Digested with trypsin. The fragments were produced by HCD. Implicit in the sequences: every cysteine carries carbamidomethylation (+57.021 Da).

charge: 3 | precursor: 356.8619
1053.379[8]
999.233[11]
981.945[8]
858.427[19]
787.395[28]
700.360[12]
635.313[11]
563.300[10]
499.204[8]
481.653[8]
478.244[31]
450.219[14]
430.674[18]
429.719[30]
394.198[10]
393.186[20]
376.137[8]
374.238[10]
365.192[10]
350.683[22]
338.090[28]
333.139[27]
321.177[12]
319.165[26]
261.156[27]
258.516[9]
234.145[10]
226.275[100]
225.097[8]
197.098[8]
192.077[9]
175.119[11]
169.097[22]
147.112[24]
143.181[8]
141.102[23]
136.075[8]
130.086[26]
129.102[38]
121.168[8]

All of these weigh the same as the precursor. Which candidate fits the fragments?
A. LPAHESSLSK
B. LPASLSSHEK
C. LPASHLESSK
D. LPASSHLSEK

Option C.

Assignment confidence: 0.99
Fragment annotation: y(1)-H2O (129.10), y(1)-NH3 (130.09), y(1) (147.11), y(2) (234.15), y(9)^3 (319.17), y(3) (321.18), y(6)^2 (350.68), int PASH (393.19), y(7)^2 (394.20), y(8)^2 (429.72), y(4) (450.22), y(9)^2 (478.24), y(5) (563.30), int PASHLE (635.31), y(6) (700.36), y(7) (787.40), y(8) (858.43)